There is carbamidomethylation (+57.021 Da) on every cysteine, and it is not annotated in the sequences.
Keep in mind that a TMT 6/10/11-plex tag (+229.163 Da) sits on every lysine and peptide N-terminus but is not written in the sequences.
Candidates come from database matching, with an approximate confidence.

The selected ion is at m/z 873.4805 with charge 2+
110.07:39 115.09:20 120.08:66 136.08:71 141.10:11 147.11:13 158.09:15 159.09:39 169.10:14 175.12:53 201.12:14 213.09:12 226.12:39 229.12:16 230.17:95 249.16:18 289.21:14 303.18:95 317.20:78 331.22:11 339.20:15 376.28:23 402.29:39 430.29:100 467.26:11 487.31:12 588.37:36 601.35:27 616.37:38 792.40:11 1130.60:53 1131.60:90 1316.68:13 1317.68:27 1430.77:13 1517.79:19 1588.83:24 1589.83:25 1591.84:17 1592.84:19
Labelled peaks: 120.08 is immonium F, 158.09 is y1-17, 159.09 is immonium W, 175.12 is y1, 226.12 is PQ internal, 230.17 is intact tag, 289.21 is a1, 303.18 is y3, 317.20 is b1, 339.20 is PQL internal, 402.29 is a2, 430.29 is b2, 467.26 is PQLGA internal, 588.37 is a3, 616.37 is b3, 792.40 is y8, 1130.60 is y11, 1316.68 is y12
Sequences that fit:
1. SLWPQLGAVFDAGR	90%
Modifications: only the fixed ones
Elemental formula: C78[13C]4H125N20[15N]O21
Theoretical neutral mass: 1744.9463 Da
Mass error: +0.1 ppm
Matched intensity: 60%
Bonds covered: 6 of 13
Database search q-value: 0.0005
Taxon: Drosophila melanogaster
Residues the ladder does not order: P4-L6, G7-D11, A12-G13

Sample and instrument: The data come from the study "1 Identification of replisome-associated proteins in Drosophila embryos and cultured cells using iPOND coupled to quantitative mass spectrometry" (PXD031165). Biological source: Drosophila melanogaster. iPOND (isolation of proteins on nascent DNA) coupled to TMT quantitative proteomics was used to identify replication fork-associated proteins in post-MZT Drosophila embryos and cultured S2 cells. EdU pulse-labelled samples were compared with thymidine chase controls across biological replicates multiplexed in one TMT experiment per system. Sample details: extract: iPOND streptavidin pull-down of EdU-labelled nascent chromatin; multiplexed conditions: EdU pulse and thymidine chase replicates. The sample was digested using trypsin. Fragmentation was done with HCD.